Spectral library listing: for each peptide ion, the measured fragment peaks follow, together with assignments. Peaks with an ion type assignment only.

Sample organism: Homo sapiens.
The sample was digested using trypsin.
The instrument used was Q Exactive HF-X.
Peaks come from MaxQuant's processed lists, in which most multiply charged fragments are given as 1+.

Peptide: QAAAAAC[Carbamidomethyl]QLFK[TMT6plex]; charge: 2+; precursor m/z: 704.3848
-----
230.171; 100.0 [cleaved tag]
376.277; 58.8 [y1]
523.345; 45.4 [y2]
325.151; 29.5 [b4-NH3]
636.430; 25.4 [y3]
271.141; 23.6 [b3]
200.103; 22.7 [b2]
254.114; 19.5 [b3-NH3]
924.521; 17.1 [y5]
396.189; 17.1 [b5-NH3]
995.557; 14.3 [y6]
172.108; 12.9 [a2]
324.167; 12.7 [b4-H2O]
214.119; 12.3 [int. AAA]
764.491; 12.2 [y4]
253.130; 11.4 [b3-H2O]
182.093; 11.1 [b2-H2O]
289.097; 10.2 [int. C[Carbamidomethyl]Q]
101.071; 9.0 [a1]
342.178; 9.0 [b4]
1066.595; 8.6 [y7]
143.082; 8.2 [int. AA]
285.156; 7.6 [int. AAAA]
747.462; 7.5 [y4-NH3]
133.043; 6.6 [imm(C(cam))]
395.204; 5.7 [b5-H2O]
1137.631; 5.4 [y8]
183.077; 5.3 [b2-NH3]
360.134; 4.5 [int. AC[Carbamidomethyl]Q]
232.076; 4.1 [int. AC[Carbamidomethyl]]
120.081; 3.8 [imm(F)]
413.215; 3.7 [b5]
467.225; 3.4 [b6-NH3]
-----
Reliability: confident

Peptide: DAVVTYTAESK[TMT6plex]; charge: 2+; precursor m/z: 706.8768
-----
286.141; 100.0 [b3]
187.072; 85.9 [b2]
230.171; 79.6 [cleaved tag]
463.309; 71.5 [y2]
764.438; 59.1 [y5]
663.389; 49.0 [y4]
592.352; 45.3 [y3]
376.277; 41.2 [y1]
1028.549; 31.0 [y7]
136.076; 29.2 [imm(Y)]
927.501; 26.1 [y6]
159.077; 19.1 [a2]
237.124; 18.0 [int. TY-CO]
201.124; 15.3 [int. VT]
258.146; 14.6 [a3]
265.119; 11.7 [int. TY]
385.209; 8.0 [b4]
1127.619; 8.0 [y8]
574.341; 7.6 [y3-H2O]
102.055; 7.0 [imm(E)]
171.150; 6.9 [int. VV-CO]
288.120; 6.8 [int. AES]
173.093; 6.2 [int. TA]
247.108; 6.0 [int. TY-H2O]
199.145; 5.9 [int. VV]
468.246; 5.9 [b5-H2O]
183.113; 5.2 [int. VT-H2O]
-----
Reliability: confident

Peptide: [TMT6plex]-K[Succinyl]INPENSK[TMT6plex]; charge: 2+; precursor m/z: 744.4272
-----
1487.854; 100.0 [precursor]
230.171; 83.2 [cleaved tag]
458.283; 30.6 [b1]
803.449; 25.1 [y5]
685.410; 20.6 [b3]
376.277; 13.5 [y1]
917.492; 11.1 [y6]
577.352; 9.6 [y3]
571.367; 8.9 [b2]
463.309; 8.6 [y2]
1030.579; 6.0 [y7]
430.288; 5.3 [a1]
657.415; 4.0 [a3]
1025.548; 3.2 [b6]
911.505; 3.1 [b5]
358.266; 2.6 [y1-H2O]
-----
Reliability: fairly confident

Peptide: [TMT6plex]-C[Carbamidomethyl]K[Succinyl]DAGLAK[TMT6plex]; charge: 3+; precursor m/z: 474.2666
-----
230.171; 100.0 [cleaved tag]
376.277; 96.7 [y1]
447.314; 55.7 [y2]
733.341; 30.0 [b3]
617.421; 18.8 [y4]
861.400; 15.3 [b5]
804.378; 6.7 [b4]
560.398; 5.8 [y3]
618.314; 3.7 [b2]
-----
Reliability: fairly confident